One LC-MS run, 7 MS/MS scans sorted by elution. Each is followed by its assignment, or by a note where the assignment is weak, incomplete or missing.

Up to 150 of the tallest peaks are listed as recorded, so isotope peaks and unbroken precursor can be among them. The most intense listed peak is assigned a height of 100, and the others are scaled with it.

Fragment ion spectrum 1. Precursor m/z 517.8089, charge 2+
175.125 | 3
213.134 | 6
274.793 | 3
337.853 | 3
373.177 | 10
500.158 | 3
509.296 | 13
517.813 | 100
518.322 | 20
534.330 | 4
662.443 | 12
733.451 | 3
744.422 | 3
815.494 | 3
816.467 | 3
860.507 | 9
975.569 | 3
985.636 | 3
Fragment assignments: 373.177 (b3), 509.296 (parent-NH3++), 534.330 (y4), 662.443 (y5), 860.507 (b7)
What it could be:
1) RTDKFIVR | good
Elemental formula: C46H79N15O12 | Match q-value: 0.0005 | Source protein: Large ribosomal subunit protein uL2 (rplB, P60424) | Protein's organism: Escherichia coli | Neutral mass: 1033.603 Da

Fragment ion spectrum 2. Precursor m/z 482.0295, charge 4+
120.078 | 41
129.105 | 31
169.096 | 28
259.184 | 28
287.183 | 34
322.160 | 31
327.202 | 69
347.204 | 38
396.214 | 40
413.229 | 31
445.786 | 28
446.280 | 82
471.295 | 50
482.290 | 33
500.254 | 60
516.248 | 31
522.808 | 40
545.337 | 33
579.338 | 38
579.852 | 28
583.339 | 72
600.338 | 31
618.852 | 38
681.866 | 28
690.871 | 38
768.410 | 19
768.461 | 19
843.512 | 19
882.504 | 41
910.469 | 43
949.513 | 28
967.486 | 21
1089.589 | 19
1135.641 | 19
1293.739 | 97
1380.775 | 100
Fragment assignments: none
What it could be: unknown
Neutral mass: 1924.089 Da

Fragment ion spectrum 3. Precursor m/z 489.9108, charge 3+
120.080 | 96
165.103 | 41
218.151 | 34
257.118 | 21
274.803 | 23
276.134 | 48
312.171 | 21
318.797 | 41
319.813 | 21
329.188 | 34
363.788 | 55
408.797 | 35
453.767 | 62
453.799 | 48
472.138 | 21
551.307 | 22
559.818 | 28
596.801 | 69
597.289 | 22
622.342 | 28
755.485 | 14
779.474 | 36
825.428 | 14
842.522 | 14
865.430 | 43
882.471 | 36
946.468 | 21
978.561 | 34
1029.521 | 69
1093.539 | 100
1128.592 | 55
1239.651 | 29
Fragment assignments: 120.080 (Imm-F), 165.103 (y3++), 276.134 (b2), 312.171 (y3-NH3), 329.188 (y3), 596.801 (y11++), 946.468 (y9), 1093.539 (y10)
What it could be:
1) FQVFGADAM(ox)RGPR | good
Elemental formula: C64H98N20O18S | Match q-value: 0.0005 | Source protein: 3-oxoacyl-[acyl-carrier-protein] synthase 1 (fabB, P0A953) | Protein's organism: Escherichia coli | Neutral mass: 1466.711 Da

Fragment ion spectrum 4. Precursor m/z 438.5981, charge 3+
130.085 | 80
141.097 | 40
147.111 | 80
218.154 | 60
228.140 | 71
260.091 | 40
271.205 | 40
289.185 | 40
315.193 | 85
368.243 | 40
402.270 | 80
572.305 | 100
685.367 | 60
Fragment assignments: 130.085 (y1-NH3), 147.111 (y1), 218.154 (y2), 289.185 (y3), 402.270 (y4), 572.305 (b6)
What it could be:
1) KLADSGLNIIAAK | good
Elemental formula: C58H104N16O18 | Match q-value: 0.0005 | Source protein: Succinate--CoA ligase [ADP-forming] subunit beta (sucC, P0A838) | Protein's organism: Escherichia coli | Neutral mass: 1312.772 Da

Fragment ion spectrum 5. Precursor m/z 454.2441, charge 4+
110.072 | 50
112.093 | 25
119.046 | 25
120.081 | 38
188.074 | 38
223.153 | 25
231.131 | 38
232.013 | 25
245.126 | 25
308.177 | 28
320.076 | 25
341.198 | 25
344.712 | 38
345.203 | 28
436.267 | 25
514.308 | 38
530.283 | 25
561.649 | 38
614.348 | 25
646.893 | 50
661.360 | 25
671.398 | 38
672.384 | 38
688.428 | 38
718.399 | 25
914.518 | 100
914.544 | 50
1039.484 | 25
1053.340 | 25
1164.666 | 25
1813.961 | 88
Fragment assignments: 110.072 (Imm-H), 120.081 (Imm-F), 344.712 (y5++), 514.308 (y8++), 561.649 (y13+++), 646.893 (y10++), 671.398 (y5-NH3), 688.428 (y5), 914.518 (y7), 1164.666 (y9), 1813.961 (parent)
What it could be:
1) MENFKHLPEPFRIR | good
Elemental formula: C83H128N24O20S | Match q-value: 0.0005 | Source protein: Tryptophanase (tnaA, Q8XB34) | Protein's organism: Escherichia coli | Neutral mass: 1812.947 Da

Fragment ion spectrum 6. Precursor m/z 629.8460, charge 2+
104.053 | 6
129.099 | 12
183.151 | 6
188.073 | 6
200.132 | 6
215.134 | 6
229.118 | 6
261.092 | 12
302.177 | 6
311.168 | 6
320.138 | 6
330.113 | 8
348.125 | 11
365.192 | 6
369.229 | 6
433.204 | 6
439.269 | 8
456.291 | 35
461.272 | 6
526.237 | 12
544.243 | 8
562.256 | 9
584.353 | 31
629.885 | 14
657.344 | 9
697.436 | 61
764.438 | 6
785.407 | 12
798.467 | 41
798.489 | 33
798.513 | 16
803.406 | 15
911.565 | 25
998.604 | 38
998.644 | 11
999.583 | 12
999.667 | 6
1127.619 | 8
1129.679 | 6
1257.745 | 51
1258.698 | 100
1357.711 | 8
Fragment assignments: 104.053 (Imm-M), 261.092 (b2), 330.113 (b3-H2O), 348.125 (b3), 439.269 (y4-NH3), 456.291 (y4), 544.243 (b5-H2O), 562.256 (b5), 584.353 (y5), 697.436 (y6), 798.489 (y7), 803.406 (b7), 911.565 (y8), 998.604 (y9)
What it could be:
1) MESLTLQPIAR | firm
Elemental formula: C54H95N15O17S | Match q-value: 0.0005 | Source protein: 3-phosphoshikimate 1-carboxyvinyltransferase (aroA, P0A6D4) | Protein's organism: Escherichia coli | Neutral mass: 1257.677 Da

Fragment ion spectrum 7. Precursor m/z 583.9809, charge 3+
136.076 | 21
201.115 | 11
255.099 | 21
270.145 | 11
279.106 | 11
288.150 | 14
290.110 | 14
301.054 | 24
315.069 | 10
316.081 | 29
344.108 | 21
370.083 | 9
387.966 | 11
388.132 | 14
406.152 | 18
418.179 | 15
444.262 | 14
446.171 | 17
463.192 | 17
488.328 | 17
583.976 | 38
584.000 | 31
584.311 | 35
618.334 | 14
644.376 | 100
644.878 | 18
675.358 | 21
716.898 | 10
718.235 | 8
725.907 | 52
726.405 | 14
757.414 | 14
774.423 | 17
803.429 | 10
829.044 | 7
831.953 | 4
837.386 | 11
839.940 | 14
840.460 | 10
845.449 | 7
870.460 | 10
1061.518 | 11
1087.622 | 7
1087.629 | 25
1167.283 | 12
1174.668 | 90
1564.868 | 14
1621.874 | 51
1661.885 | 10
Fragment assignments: 136.076 (Imm-Y), 444.262 (y8++), 446.171 (b5-NH3), 463.192 (b5), 618.334 (y5), 644.376 (y12++), 644.878 (y12++ 13C), 675.358 (y6), 716.898 (y13-H2O++), 725.907 (y13++), 726.405 (y13++ 13C), 774.423 (y7), 839.940 (y16++), 1087.622 (y10), 1174.668 (y11), 1564.868 (y14), 1621.874 (y15), 1661.885 (y16-NH3)
What it could be:
1) AGGNYLSSLLVGSEARR | firm
Elemental formula: C74H124N24O25 | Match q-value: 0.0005 | Source protein: Branched-chain-amino-acid aminotransferase (ilvE, P0AB82) | Protein's organism: Escherichia coli | Neutral mass: 1748.921 Da

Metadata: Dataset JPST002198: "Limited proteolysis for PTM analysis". Proteins were subjected to digestion with trypsin. Analysis was carried out on TripleTOF 5600.